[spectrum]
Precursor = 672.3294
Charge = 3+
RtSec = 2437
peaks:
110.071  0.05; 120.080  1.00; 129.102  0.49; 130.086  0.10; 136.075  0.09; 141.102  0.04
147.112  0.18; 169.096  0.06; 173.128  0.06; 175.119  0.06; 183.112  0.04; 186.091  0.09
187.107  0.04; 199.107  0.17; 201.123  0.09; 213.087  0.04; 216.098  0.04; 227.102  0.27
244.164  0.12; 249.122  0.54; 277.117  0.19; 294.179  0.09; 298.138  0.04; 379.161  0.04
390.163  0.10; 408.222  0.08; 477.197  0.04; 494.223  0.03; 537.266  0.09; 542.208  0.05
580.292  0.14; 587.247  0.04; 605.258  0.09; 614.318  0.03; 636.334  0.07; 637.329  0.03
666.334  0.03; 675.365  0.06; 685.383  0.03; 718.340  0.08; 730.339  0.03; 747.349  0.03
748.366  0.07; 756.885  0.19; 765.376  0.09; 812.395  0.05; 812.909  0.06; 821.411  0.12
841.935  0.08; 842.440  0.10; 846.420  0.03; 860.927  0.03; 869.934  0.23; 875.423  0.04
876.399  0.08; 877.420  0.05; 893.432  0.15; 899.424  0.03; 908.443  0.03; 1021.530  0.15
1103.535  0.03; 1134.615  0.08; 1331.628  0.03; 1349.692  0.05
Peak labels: 147.112 [y1], 294.179 [y2], 408.222 [y3], 537.266 [y4], 636.334 [y5], 765.376 [y6], 893.432 [y7], 1021.530 [y8], 1134.615 [y9], 1349.692 [y11], 756.885 [y12^2], 821.411 [y13^2], 869.934 [y14^2], 580.292 [y14^3], 277.117 [b2], 129.102 [y1-H2O], 130.086 [y1-NH3], 875.423 [y7-H2O], 876.399 [y7-NH3], 812.395 [y13-H2O^2], 860.927 [y14-H2O^2], 249.122 [a2], 666.334 [prec-H2O^3], 199.107 [internal EP-CO], 216.098 [internal SQ], 227.102 [internal EP], 379.161 [internal YSQ], 390.163 [internal PEY], 477.197 [internal PEYS], 605.258 [internal PEYSQ], 718.340 [internal PEYSQI], 120.080 [F immonium], 136.075 [Y immonium]
Top hit: FEPEYSQIKQEVENFK
Match confidence: 0.99
Calculated monoisotopic mass: 2013.9684 Da
Precursor mass error: -1.0 ppm
Intensity explained: 77%
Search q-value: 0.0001
Species: Homo sapiens
Precursor neutral mass: 2013.966 Da
Order not shown by the fragments: F1-E2, S6-Q7

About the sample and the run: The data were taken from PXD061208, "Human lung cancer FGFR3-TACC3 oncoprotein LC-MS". organism=Homo sapiens. The sample: strain: A549; material: cell lysate immunoprecipitate; genotype: FGFR3 overexpression; extract: anti-FLAG immunoprecipitation. Protease for the digest: trypsin. The peptide ions were fragmented by HCD; the mass spectrometer was Orbitrap Exploris 480.